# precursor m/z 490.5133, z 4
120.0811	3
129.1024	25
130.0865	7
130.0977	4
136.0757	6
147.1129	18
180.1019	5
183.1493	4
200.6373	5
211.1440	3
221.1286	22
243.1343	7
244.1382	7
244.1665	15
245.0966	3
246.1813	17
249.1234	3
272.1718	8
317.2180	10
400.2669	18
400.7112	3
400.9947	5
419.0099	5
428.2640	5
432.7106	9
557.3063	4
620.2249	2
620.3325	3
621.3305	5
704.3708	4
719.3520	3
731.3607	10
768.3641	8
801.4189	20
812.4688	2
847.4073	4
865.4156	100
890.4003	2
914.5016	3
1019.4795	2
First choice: AVRETLAAKPDEYDPRK, highly likely, 90%
Monoisotopic mass: 1958.0221 Da; Error: +1.0 ppm; Explained intensity: 22%; Cleavages seen: 5 of 16; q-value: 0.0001; Protein: Probable fructose-bisphosphate aldolase (fbaA, P13243); Residues: 243-259
What each peak is: 129.10 [y1-H2O], 147.11 [y1], 400.27 [y3], 130.09 [y1-NH3], 136.08 [imm(Y)], 200.64 [y3++], 557.31 [b5], 1019.48 [y8], 812.47 [b8]

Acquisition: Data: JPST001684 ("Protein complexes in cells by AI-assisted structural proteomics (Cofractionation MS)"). Sampled organism(s): Bacillus subtilis subsp. subtilis str. 168. The protease used was trypsin. What were the spectra measured on? Q Exactive.